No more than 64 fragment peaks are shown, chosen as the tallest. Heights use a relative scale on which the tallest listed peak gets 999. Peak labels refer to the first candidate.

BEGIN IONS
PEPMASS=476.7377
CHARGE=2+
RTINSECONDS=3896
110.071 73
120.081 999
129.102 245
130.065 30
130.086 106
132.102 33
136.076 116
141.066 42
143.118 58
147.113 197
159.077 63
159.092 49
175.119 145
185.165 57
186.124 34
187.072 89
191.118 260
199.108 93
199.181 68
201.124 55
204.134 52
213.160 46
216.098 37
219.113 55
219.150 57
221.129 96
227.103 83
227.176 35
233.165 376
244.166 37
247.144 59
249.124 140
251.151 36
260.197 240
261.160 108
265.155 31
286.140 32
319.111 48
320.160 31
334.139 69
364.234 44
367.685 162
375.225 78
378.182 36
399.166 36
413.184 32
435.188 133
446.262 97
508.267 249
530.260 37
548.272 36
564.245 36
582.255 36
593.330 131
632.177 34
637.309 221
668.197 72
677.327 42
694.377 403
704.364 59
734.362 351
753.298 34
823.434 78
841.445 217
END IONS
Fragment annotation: {"imm. F": 120.081, "y5": 734.362, "a2": 191.118, "y3": 508.267, "y4": 637.309, "y5^2": 367.685, "y1": 175.119, "b2": 219.113, "imm. W": 159.092, "internal PEW": 413.184}
Proposed sequence: AFPEWFR [0.85]; alternatively something unlisted [0.15]
Molecular formula: C48H61N11O10 | Calculated monoisotopic mass: 951.4603 Da | Error: +0.6 ppm | Cleavages seen: 4 of 6 | Observed mass: 951.461 Da | Stretches of unproven order: A1-F2, W5-F6

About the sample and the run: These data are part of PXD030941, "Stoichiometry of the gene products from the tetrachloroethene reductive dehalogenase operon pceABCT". Biological source: Dehalobacter restrictus. Protease: trypsin. Fragmentation: HCD; instrument: Orbitrap Exploris 480.